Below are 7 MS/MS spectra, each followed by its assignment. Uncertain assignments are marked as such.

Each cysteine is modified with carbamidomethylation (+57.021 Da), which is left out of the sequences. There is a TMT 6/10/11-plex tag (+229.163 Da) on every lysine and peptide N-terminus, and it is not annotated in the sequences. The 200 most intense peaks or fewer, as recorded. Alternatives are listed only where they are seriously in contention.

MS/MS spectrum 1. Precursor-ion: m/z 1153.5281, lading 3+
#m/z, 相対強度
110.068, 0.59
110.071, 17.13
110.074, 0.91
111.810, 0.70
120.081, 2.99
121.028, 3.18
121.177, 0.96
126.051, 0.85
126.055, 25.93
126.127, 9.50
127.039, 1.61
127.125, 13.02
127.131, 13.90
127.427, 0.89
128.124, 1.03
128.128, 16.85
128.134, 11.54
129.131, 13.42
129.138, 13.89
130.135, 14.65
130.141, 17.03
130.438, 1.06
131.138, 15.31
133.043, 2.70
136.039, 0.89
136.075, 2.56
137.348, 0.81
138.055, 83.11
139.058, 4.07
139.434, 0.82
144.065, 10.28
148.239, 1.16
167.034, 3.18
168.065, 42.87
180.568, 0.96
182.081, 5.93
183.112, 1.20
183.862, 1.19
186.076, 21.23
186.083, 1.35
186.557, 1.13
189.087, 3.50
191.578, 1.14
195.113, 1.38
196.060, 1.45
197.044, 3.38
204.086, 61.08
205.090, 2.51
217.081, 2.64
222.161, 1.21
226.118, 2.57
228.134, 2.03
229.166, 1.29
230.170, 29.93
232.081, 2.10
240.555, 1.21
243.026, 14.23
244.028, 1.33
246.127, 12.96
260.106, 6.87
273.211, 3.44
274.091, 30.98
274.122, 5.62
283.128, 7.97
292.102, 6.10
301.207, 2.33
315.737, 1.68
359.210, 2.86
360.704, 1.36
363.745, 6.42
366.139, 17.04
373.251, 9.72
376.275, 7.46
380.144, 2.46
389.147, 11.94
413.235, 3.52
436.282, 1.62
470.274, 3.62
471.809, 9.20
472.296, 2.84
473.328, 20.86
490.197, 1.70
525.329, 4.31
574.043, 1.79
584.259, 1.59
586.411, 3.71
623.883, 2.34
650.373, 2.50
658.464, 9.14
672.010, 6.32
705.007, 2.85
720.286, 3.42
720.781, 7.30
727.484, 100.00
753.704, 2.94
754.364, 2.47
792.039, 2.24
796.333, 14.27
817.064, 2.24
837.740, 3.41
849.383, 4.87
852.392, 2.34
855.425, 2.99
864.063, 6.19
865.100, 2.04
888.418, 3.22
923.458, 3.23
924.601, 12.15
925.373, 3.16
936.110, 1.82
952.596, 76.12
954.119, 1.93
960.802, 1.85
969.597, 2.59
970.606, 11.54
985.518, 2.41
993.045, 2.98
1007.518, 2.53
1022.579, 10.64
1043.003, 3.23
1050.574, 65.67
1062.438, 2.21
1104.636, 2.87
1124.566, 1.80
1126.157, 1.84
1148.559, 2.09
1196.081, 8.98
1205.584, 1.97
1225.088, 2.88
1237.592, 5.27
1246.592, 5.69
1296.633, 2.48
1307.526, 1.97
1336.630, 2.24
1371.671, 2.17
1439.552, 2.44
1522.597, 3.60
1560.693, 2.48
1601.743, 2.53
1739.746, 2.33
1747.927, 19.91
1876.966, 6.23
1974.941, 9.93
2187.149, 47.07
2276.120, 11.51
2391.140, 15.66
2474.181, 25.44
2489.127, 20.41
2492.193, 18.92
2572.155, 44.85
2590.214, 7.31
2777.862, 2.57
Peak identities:
- y1 +Y, 182.081
- y2 +T, 283.128
- b1 +A, 301.207
- b2 +K, 658.464
- b3++ +S[Phospho], 413.235
- b5 +PQ, 1050.574
- b12++, 923.458
- b13 +E, 1974.941
- b17, 2489.127
- y3-H2O, 380.144
- b3-H3PO4, 727.484
- b5-H3PO4, 952.596
- b6-H3PO4++, 525.329
- b12-H3PO4, 1747.927
- b13-H3PO4, 1876.966
- b14-H3PO4++, 1007.518
- b16-H3PO4, 2276.120
- b17-H3PO4, 2391.140
- b17-H3PO4++, 1196.081
- b18-H3PO4, 2492.193
- b18-H2O, 2572.155
- b18-H3PO4++, 1246.592
- a1, 273.211
- a5, 1022.579
- DT-CO internal, 189.087
- PP internal, 195.113
- DT internal, 217.081
- PQ internal, 226.118
- CL-CO internal, 246.127
- VC internal, 260.106
- CL internal, 274.122
- CLD internal, 389.147
- CLDT internal, 490.197
- PVEEE internal, 584.259
- immonium H, 110.071
- immonium F, 120.081
- immonium C(cam), 133.043
- immonium Y, 136.075
- intact tag, 230.170
- tag reporter, 126.127
- tag reporter, 127.125
- tag reporter, 127.131
- tag reporter, 128.124
- tag reporter, 128.128
- tag reporter, 128.134
- tag reporter, 129.131
- tag reporter, 129.138
- tag reporter, 130.135
- tag reporter, 130.141
- tag reporter, 131.138
Top candidate: AKS[Phospho]PQPPVEEEDEHFDDTVVCLDTY (0.99)

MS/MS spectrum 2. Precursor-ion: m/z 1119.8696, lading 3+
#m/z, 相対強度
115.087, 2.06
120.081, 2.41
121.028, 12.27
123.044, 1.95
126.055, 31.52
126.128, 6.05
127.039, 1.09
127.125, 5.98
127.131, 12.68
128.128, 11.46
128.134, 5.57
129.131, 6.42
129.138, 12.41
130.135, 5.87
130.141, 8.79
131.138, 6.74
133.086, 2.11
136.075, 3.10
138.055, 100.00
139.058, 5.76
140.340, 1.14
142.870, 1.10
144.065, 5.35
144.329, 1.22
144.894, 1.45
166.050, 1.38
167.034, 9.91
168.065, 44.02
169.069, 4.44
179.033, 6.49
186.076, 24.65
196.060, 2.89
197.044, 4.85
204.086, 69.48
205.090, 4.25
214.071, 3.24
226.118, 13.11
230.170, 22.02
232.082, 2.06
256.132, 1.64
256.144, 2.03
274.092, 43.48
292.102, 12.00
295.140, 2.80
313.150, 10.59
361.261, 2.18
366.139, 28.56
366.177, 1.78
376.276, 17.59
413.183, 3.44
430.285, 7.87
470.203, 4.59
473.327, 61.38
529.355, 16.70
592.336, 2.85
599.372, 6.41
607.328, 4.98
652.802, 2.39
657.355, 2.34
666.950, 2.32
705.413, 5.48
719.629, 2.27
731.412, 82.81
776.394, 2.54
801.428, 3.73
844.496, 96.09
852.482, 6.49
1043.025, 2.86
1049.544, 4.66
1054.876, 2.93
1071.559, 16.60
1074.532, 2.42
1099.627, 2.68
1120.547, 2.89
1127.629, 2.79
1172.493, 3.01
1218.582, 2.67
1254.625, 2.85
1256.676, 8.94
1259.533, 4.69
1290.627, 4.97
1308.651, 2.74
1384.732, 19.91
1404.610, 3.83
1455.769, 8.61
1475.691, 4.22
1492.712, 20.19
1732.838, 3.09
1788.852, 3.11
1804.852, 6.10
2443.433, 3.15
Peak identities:
- y1 +K, 376.276
- y2 +P, 473.327
- y9, 1172.493
- y10 +S, 1259.533
- b2 +SL, 430.285
- b3 +V, 529.355
- b5 +SD, 731.412
- b6 +L, 844.496
- b8 +PW, 1127.629
- b9 +E, 1256.676
- b11 +GA, 1384.732
- b12 +A, 1455.769
- y4-H3PO4, 599.372
- y6-H3PO4, 801.428
- y9-H3PO4, 1074.532
- y13-H3PO4, 1492.712
- y16-H3PO4, 1804.852
- a8, 1099.627
- PQ internal, 226.118
- PQS-H2O internal, 295.140
- PQS internal, 313.150
- PWE internal, 413.183
- PWEG internal, 470.203
- immonium F, 120.081
- intact tag, 230.170
- tag reporter, 126.128
- tag reporter, 127.125
- tag reporter, 127.131
- tag reporter, 128.128
- tag reporter, 128.134
- tag reporter, 129.131
- tag reporter, 129.138
- tag reporter, 130.135
- tag reporter, 130.141
- tag reporter, 131.138
Top candidate: SLVSDLPWEGAAPQSPSFSGSEDSGS[Phospho]PK (0.95)

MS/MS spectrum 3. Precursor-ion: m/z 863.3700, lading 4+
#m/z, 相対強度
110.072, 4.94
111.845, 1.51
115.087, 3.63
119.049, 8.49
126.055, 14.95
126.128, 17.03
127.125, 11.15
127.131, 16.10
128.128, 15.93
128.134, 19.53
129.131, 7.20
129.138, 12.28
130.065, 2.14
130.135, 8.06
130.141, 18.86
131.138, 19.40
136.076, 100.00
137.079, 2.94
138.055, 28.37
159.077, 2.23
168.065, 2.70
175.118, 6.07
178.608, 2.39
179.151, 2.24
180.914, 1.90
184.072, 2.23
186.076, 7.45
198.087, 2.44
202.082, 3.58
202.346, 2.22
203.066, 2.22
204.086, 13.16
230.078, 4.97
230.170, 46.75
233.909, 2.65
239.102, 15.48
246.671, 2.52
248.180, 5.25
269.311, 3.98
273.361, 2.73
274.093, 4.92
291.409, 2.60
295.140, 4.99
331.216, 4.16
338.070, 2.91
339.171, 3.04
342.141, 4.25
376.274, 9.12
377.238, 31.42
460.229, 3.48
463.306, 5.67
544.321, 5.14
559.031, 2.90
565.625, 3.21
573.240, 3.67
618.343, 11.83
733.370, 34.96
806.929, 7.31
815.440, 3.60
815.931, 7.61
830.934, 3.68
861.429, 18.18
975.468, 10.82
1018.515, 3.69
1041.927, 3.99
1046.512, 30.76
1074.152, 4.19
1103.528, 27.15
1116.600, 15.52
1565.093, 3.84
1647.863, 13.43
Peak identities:
- y2 +YG, 239.102
- b1 +F, 377.238
- b4 +PSG, 618.343
- b5 +N[Deamidated], 733.370
- b6 +Q, 861.429
- b8 +GG, 975.468
- b9 +A, 1046.512
- b10 +G, 1103.528
- a9, 1018.515
- GT internal, 159.077
- GSG-H2O internal, 184.072
- GSG internal, 202.082
- DN internal, 230.078
- immonium Y, 136.076
- intact tag, 230.170
- tag reporter, 126.128
- tag reporter, 127.125
- tag reporter, 127.131
- tag reporter, 128.128
- tag reporter, 128.134
- tag reporter, 129.131
- tag reporter, 129.138
- tag reporter, 130.135
- tag reporter, 130.141
- tag reporter, 131.138
- immonium Y M+1, 137.079
Top candidate: FPSGN[Deamidated]QGGAGPSQGSGGGTGGSVYTEDNDDDLYG (0.60)

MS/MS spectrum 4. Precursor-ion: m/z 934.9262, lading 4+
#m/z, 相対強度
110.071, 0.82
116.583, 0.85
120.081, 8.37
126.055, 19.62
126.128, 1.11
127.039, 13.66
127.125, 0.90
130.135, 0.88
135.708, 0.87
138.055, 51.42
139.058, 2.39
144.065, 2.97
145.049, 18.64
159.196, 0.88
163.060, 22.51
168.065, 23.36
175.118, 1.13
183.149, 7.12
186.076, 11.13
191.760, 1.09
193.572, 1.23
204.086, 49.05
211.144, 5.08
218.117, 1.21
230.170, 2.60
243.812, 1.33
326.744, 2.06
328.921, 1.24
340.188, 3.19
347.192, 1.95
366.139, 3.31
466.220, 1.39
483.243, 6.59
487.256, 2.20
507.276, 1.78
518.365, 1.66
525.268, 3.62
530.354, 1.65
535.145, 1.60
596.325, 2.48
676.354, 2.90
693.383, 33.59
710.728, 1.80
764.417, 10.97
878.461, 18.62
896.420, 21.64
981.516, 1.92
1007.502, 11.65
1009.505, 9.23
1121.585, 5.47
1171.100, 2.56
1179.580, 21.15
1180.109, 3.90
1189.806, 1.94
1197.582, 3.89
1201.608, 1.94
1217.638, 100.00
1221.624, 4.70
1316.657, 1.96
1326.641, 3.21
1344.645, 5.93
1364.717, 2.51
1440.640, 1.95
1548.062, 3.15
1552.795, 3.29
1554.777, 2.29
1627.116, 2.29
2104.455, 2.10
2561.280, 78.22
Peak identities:
- y1 +R, 175.118
- y7, 896.420
- y8 +I, 1009.505
- b5, 693.383
- immonium H, 110.071
- immonium F, 120.081
- intact tag, 230.170
- tag reporter, 126.128
- tag reporter, 127.125
- tag reporter, 130.135
Top candidate: GYSGVFPDCTPCHQCFALWDVIIAELT[Phospho]NR selected as M+1 (0.55)

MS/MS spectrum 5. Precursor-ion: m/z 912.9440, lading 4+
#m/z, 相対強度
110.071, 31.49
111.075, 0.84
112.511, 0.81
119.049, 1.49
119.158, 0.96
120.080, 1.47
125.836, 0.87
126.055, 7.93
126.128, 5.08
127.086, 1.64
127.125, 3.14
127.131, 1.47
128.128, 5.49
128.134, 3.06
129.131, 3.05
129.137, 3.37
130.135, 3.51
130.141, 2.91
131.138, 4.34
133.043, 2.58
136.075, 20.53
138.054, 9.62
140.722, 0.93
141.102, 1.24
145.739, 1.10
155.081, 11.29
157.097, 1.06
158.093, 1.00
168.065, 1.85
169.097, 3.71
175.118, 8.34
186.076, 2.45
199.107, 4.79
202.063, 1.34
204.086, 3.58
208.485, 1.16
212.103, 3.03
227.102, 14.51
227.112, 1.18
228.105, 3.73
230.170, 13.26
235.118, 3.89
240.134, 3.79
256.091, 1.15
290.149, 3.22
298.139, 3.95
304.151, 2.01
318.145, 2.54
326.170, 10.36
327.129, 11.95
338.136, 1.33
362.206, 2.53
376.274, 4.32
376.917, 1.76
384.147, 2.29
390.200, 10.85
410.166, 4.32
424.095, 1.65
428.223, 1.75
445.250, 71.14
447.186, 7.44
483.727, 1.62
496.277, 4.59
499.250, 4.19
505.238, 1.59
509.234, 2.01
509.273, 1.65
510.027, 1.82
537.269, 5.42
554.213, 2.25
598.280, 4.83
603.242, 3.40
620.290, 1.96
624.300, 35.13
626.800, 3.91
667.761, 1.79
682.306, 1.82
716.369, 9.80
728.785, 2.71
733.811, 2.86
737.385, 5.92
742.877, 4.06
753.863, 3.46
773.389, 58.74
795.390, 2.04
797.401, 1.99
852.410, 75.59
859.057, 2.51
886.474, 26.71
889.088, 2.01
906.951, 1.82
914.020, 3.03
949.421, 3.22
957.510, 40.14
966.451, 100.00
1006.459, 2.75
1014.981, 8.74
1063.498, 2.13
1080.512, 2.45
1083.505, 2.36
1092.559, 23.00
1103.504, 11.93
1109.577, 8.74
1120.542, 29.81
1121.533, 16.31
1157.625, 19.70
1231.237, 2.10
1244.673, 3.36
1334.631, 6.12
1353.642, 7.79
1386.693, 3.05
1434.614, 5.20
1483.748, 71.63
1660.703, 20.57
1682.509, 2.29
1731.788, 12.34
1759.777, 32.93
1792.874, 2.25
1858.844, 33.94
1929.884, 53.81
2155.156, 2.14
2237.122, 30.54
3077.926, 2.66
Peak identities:
- y1 +R, 175.118
- y4 +GNV, 445.250
- y7 +GVD, 716.369
- y8 +G, 773.389
- y9 +I, 886.474
- y10 +A, 957.510
- y12 +TV, 1157.625
- y15 +GGD, 1386.693
- y16 +P, 1483.748
- b1 +C, 390.200
- b2 +F, 537.269
- b3 +S, 624.300
- b4 +I, 737.385
- b5 +D, 852.410
- b6 +N, 966.451
- b7 +P, 1063.498
- b10 +GYE[Cation:Na], 1434.614
- b12 +PE, 1660.703
- b13 +V, 1759.777
- b14 +V, 1858.844
- b15 +A, 1929.884
- b17++ +VH, 1083.505
- y1-NH3, 158.093
- y4-NH3, 428.223
- b6-NH3, 949.421
- b8-NH3, 1103.504
- a1, 362.206
- a2, 509.273
- a13, 1731.788
- PG-CO internal, 127.086
- PG internal, 155.081
- GV internal, 157.097
- PE-CO internal, 199.107
- NP internal, 212.103
- PE internal, 227.102
- HP internal, 235.118
- PGY internal, 318.145
- PEV internal, 326.170
- DNP internal, 327.129
- DNPG internal, 384.147
- PEVVA internal, 496.277
- immonium H, 110.071
- immonium F, 120.080
- immonium C(cam), 133.043
- immonium Y, 136.075
- intact tag, 230.170
- tag reporter, 126.128
- tag reporter, 127.125
- tag reporter, 127.131
- tag reporter, 128.128
- tag reporter, 128.134
- tag reporter, 129.131
- tag reporter, 129.137
- tag reporter, 130.135
- tag reporter, 130.141
- tag reporter, 131.138
- immonium H M+1, 111.075
- PE internal M+1, 228.105
Top candidate: CFSIDNPGYEPEVVAVHPGGDTVAIGGVDGNVR plus a sodium ion in place of a proton (+21.982 Da), site not determined (0.90)

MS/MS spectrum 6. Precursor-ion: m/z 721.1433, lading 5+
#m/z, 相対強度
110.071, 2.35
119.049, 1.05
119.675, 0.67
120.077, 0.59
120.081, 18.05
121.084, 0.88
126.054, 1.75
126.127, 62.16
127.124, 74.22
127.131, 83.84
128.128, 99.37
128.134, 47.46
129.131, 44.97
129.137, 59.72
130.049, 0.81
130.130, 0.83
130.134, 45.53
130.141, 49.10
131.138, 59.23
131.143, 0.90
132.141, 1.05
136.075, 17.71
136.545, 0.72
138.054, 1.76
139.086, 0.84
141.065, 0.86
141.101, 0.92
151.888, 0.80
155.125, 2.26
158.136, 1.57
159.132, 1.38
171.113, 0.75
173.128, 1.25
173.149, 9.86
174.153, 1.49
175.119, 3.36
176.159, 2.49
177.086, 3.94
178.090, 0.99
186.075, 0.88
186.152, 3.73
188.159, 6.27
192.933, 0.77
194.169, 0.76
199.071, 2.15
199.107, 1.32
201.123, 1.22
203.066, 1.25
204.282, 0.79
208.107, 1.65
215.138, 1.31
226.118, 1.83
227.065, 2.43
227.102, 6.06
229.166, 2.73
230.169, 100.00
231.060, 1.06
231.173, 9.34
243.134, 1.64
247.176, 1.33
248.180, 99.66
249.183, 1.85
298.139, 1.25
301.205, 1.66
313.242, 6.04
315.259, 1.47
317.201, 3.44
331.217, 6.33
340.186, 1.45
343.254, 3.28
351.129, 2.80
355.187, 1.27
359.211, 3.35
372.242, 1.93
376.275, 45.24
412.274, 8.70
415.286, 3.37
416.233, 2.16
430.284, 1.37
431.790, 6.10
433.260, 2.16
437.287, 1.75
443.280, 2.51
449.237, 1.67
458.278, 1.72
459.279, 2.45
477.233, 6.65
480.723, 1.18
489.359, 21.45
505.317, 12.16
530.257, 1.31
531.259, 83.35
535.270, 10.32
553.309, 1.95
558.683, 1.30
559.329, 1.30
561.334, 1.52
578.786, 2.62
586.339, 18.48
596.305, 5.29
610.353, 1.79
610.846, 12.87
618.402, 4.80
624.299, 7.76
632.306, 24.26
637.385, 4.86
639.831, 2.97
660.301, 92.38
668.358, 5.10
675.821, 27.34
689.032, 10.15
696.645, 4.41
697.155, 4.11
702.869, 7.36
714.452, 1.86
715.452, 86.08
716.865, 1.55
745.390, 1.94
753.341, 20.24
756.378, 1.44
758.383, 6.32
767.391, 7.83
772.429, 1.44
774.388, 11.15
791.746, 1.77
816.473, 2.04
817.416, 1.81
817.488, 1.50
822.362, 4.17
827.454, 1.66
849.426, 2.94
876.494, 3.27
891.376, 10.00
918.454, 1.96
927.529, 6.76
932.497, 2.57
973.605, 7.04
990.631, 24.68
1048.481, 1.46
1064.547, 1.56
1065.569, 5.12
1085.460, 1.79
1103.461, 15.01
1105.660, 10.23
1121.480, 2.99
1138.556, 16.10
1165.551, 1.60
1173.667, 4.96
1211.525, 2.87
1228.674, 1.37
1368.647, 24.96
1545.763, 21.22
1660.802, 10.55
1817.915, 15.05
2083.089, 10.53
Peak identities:
- y1 +K, 376.275
- y2 +E, 505.317
- y3++ +K, 431.790
- y4 +Q, 990.631
- y5 +D, 1105.660
- y6++ +D, 610.846
- y7++ +D, 668.358
- b1 +E, 359.211
- b2 +G, 416.233
- b3 +D, 531.259
- b4 +E, 660.301
- b10, 1545.763
- y4-NH3, 973.605
- y8-H3PO4++, 702.869
- y9-H3PO4++, 767.391
- a1, 331.217
- a4, 632.306
- immonium F, 120.081
- immonium Y, 136.075
- intact tag, 230.169
- tag reporter, 126.127
- tag reporter, 127.124
- tag reporter, 127.131
- tag reporter, 128.128
- tag reporter, 128.134
- tag reporter, 129.131
- tag reporter, 129.137
- tag reporter, 130.130
- tag reporter, 130.134
- tag reporter, 130.141
- tag reporter, 131.138
- tag reporter, 131.143
- immonium F M+1, 121.084
- tag reporter M+1, 132.141
- intact tag M+1, 231.173
Top candidate: EGDELEDNGKNFYES[Phospho]DDDQKEK selected as M+1 (0.95)

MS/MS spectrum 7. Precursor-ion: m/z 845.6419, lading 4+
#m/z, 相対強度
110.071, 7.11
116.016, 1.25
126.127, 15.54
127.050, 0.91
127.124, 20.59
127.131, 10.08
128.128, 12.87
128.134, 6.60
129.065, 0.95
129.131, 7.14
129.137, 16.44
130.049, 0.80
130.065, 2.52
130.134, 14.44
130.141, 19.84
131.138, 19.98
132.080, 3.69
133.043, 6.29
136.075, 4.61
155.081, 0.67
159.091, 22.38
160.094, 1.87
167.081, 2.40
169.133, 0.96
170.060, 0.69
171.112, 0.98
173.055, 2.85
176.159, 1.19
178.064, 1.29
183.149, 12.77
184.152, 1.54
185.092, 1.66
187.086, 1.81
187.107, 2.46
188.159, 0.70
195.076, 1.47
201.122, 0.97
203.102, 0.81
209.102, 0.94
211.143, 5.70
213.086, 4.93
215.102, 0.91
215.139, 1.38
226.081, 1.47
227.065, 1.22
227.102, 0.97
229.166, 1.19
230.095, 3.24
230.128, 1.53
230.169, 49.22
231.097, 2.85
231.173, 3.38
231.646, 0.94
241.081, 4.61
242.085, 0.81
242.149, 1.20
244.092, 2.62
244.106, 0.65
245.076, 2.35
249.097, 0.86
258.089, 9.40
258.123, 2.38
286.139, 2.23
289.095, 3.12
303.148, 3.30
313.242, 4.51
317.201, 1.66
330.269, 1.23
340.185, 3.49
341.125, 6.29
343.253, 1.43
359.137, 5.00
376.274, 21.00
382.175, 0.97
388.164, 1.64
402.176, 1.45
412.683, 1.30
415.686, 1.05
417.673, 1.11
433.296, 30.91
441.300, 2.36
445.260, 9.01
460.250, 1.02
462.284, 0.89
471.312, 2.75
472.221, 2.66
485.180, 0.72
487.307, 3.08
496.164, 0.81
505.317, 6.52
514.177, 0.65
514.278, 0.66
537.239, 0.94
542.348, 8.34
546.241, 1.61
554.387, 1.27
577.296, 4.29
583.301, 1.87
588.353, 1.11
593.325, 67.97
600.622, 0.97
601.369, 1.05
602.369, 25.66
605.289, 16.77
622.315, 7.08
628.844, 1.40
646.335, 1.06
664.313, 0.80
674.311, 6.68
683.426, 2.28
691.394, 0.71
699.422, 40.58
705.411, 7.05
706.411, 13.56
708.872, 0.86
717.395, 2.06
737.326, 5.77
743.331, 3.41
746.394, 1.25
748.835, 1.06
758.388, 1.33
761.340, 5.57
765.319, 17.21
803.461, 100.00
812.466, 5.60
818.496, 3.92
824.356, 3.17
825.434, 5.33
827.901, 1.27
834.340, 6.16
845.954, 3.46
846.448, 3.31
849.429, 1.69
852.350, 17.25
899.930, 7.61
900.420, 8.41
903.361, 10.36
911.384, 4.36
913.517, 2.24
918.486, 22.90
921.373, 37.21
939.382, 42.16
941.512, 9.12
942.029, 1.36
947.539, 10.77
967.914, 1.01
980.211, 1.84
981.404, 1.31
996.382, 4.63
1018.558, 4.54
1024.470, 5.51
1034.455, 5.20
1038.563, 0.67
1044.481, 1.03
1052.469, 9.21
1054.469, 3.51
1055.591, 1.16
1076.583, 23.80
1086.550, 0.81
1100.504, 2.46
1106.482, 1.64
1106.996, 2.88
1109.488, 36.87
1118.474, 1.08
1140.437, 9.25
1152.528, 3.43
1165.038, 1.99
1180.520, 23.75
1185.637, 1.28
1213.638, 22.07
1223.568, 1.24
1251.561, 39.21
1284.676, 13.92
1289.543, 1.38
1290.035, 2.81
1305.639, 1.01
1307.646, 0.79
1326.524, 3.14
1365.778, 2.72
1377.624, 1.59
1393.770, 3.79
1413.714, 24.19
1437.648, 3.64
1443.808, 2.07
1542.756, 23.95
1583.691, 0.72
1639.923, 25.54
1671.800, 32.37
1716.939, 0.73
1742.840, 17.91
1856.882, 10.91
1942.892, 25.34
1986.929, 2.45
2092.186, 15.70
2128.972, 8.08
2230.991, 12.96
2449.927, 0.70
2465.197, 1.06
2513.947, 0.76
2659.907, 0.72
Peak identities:
- y1 +K, 376.274
- y2 +G, 433.296
- y3 +C, 593.325
- y4 +I, 706.411
- y5 +P, 803.461
- y9++, 664.313
- y13++, 899.930
- y15 +GS, 1942.892
- y16 +W, 2128.972
- y17++ +A, 1100.504
- b1 +S, 317.201
- b2 +Q, 445.260
- b3 +C, 605.289
- b4 +C, 765.319
- b5 +S, 852.350
- b6 +S, 939.382
- b7 +L, 1052.469
- b8 +G, 1109.488
- b9 +A, 1180.520
- b10 +A, 1251.561
- b11 +W, 1437.648
- b5-H2O, 834.340
- b6-H2O, 921.373
- b7-H2O, 1034.455
- a3, 577.296
- a4, 737.326
- a5, 824.356
- a6, 911.384
- a7, 1024.470
- a9, 1152.528
- a10, 1223.568
- GA internal, 129.065
- SP-H2O internal, 167.081
- LG internal, 171.112
- PI-CO internal, 183.149
- SP internal, 185.092
- SL internal, 201.122
- PI internal, 211.143
- TL internal, 215.139
- PC-CO internal, 230.095
- AW-CO internal, 230.128
- LGA internal, 242.149
- WG internal, 244.106
- PC internal, 258.089
- AW internal, 258.123
- QC internal, 289.095
- PCT-H2O internal, 341.125
- PCT internal, 359.137
- CQV internal, 388.164
- LCQ internal, 402.176
- PCTL internal, 472.221
- immonium C(cam), 133.043
- immonium W, 159.091
- intact tag, 230.169
- tag reporter, 126.127
- tag reporter, 127.124
- tag reporter, 127.131
- tag reporter, 128.128
- tag reporter, 128.134
- tag reporter, 129.131
- tag reporter, 129.137
- tag reporter, 130.134
- tag reporter, 130.141
- tag reporter, 131.138
- immonium W M+1, 160.094
- PI-CO internal M+1, 184.152
- intact tag M+1, 231.173
Top candidate: SQCCSSLGAAWGSPCTLCQVDPICGK plus a sodium ion in place of a proton (+21.982 Da), site not determined (0.90)

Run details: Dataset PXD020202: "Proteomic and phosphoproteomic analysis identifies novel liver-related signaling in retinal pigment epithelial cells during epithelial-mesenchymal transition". The sample material stems from Homo sapiens. Peptides were produced with trypsin as the protease. MS used: Q Exactive. Fragment peaks have been charge-reduced to 1+ wherever their charge could be determined.